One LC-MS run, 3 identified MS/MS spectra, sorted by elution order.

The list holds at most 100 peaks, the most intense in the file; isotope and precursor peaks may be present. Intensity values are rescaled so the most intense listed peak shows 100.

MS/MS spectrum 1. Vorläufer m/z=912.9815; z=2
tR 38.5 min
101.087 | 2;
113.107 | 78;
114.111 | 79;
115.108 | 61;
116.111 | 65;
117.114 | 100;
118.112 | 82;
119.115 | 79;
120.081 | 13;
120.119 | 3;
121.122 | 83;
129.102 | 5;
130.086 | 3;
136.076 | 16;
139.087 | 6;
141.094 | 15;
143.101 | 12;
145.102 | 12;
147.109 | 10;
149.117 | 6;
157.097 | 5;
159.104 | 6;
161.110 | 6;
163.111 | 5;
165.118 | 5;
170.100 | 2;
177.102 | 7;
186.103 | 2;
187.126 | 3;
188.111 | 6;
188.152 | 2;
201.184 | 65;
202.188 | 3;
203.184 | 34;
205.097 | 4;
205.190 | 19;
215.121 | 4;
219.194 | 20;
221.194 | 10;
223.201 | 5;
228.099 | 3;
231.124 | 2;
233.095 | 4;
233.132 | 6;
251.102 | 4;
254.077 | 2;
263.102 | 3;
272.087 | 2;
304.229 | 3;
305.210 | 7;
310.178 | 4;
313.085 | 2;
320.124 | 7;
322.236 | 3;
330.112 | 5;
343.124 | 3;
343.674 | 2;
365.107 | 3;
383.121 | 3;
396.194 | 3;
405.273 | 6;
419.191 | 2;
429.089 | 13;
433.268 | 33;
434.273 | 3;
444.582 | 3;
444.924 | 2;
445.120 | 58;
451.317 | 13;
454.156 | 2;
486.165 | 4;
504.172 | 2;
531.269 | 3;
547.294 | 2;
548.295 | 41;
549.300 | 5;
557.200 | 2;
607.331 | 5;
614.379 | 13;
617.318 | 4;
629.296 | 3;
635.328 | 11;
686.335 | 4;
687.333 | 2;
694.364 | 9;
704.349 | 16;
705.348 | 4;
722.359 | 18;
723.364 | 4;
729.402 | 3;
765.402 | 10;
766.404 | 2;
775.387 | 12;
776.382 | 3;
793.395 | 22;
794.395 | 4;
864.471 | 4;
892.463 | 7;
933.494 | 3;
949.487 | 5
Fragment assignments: 451.32: y1, 614.38: y2, 729.40: y3, 933.49: y5, 433.27: b1, 548.30: b2, 635.33: b3, 722.36: b4, 793.40: b5, 892.46: b6, 949.49: b7, 531.27: b2-17, 617.32: b3-18, 704.35: b4-18, 775.39: b5-18, 405.27: a1, 607.33: a3, 694.36: a4, 765.40: a5, 864.47: a6, 320.12: int. GFD, 419.19: int. VGFD, 136.08: immonium Y, 305.21: intact tag, 113.11: reporter, 114.11: reporter, 115.11: reporter, 116.11: reporter, 117.11: reporter, 118.11: reporter, 119.12: reporter, 120.12: reporter, 121.12: reporter, 434.27: b1 isotope, 549.30: b2 isotope, 705.35: b4-18 isotope, 723.36: b4 isotope, 766.40: a5 isotope, 776.38: b5-18 isotope, 794.40: b5 isotope
Top candidate: (+304.21)-QDSSAVGFDYK(+304.21), probability 99%

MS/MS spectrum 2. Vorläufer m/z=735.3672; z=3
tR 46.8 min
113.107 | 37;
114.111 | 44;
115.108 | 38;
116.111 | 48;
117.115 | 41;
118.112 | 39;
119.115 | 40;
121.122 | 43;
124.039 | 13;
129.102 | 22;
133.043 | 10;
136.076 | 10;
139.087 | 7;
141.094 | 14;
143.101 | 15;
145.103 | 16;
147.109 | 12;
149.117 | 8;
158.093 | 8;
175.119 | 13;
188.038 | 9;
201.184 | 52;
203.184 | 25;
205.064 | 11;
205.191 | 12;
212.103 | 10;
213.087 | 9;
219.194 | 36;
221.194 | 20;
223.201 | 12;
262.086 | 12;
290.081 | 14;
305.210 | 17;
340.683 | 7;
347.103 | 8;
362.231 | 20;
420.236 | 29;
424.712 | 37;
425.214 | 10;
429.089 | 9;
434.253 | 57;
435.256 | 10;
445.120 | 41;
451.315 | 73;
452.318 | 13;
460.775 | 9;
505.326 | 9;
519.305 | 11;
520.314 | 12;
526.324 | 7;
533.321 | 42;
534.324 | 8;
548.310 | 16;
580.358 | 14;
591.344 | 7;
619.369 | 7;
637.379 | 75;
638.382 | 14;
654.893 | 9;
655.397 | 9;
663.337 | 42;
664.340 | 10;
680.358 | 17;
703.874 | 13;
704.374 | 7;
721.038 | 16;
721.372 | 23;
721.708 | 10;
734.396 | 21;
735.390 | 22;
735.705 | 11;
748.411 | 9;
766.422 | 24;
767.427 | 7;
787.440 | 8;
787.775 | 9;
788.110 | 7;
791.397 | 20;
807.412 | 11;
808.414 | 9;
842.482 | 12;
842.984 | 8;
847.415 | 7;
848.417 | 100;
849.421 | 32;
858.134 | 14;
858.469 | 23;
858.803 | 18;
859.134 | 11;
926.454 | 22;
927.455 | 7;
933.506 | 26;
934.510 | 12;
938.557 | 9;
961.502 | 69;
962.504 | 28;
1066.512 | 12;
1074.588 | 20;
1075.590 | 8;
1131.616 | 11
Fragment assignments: 451.32: y1, 580.36: y2, 637.38: y3, 766.42: y4, 926.45: y5, 362.23: b1, 548.31: b2, 663.34: b3, 791.40: b4, 848.42: b5, 961.50: b6, 1074.59: b7, 1131.62: b8, 619.37: y3-18, 748.41: y4-18, 1066.51: y7-64, 520.31: a2, 933.51: a6, 347.10: int. C(+57.02)EG, 133.04: immonium C(cam), 305.21: intact tag, 113.11: reporter, 114.11: reporter, 115.11: reporter, 116.11: reporter, 117.12: reporter, 118.11: reporter, 119.12: reporter, 121.12: reporter, 452.32: y1 isotope, 638.38: y3 isotope, 664.34: b3 isotope, 767.43: y4 isotope, 849.42: b5 isotope, 927.46: y5 isotope, 934.51: a6 isotope, 962.50: b6 isotope, 1075.59: b7 isotope
Top candidate: (+304.21)-GWDQGLLGM(+15.99)C(+57.02)EGEK(+304.21), probability 99%

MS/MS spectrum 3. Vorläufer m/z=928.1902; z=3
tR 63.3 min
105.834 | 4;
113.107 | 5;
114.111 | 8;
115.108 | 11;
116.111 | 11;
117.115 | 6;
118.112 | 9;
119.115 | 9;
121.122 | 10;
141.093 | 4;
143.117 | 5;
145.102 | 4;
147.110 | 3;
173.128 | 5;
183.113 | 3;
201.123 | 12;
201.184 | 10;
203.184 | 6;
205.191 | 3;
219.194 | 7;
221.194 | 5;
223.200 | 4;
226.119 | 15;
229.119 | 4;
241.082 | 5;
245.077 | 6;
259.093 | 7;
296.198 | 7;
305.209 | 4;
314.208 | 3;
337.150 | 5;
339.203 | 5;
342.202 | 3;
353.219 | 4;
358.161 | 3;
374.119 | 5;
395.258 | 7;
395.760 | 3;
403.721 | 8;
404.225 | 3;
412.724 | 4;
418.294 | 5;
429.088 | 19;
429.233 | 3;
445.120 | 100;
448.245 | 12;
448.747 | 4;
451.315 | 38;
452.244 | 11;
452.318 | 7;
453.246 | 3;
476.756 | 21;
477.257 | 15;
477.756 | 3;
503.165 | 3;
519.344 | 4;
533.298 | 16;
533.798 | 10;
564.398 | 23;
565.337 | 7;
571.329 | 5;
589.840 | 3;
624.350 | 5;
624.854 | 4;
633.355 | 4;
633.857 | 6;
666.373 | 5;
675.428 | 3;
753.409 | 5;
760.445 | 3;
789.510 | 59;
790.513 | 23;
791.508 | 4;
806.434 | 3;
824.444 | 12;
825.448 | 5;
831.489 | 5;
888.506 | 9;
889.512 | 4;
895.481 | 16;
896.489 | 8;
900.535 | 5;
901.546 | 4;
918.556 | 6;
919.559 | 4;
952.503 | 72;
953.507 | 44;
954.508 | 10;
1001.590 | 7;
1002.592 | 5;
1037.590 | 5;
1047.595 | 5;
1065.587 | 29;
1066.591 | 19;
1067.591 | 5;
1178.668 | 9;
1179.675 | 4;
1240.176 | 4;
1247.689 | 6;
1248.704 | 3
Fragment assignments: 451.32: y1, 564.40: y2, 789.51: y4, 395.26: y4^2+, 918.56: y5, 1047.60: y6, 452.24: b1, 666.37: b3, 753.41: b4, 824.44: b5, 895.48: b6, 952.50: b7, 1065.59: b8, 1178.67: b9, 675.43: y3-17, 900.54: y5-18, 760.45: b5-64, 806.43: b5-18, 831.49: b6-64, 888.51: b7-64, 1001.59: b8-64, 1247.69: b10-18, 1037.59: a8, 173.13: int. IS-28, 183.11: int. IS-18, 201.12: int. IS, 226.12: int. PQ, 229.12: int. LD, 241.08: int. EE-18, 245.08: int. DE, 259.09: int. EE, 296.20: int. IIS-18, 314.21: int. IIS, 339.20: int. PQL, 342.20: int. LLD, 358.16: int. LDE, 374.12: int. DEE, 429.23: int. SLLD, 503.17: int. DEEE, 305.21: intact tag, 113.11: reporter, 114.11: reporter, 115.11: reporter, 116.11: reporter, 117.12: reporter, 118.11: reporter, 119.12: reporter, 121.12: reporter, 395.76: y4^2+ isotope, 452.32: y1 isotope, 453.25: b1 isotope, 790.51: y4 isotope, 791.51: y4 2nd isotope, 825.45: b5 isotope, 889.51: b7-64 isotope, 896.49: b6 isotope, 901.55: y5-18 isotope, 919.56: y5 isotope, 953.51: b7 isotope, 954.51: b7 2nd isotope, 1002.59: b8-64 isotope, 1066.59: b8 isotope, 1067.59: b8 2nd isotope, 1179.68: b9 isotope, 1248.70: b10-18 isotope
Top candidate: (+304.21)-M(+15.99)ITSAAGIISLLDEEEPQLK(+304.21), probability 90%

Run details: Biological source: Rattus rattus. Sample conditions: material: INS-1E insulinoma cells; strain: INS-1E. Digestion protease: trypsin. Instrument and fragmentation method: LTQ Orbitrap Velos, HCD.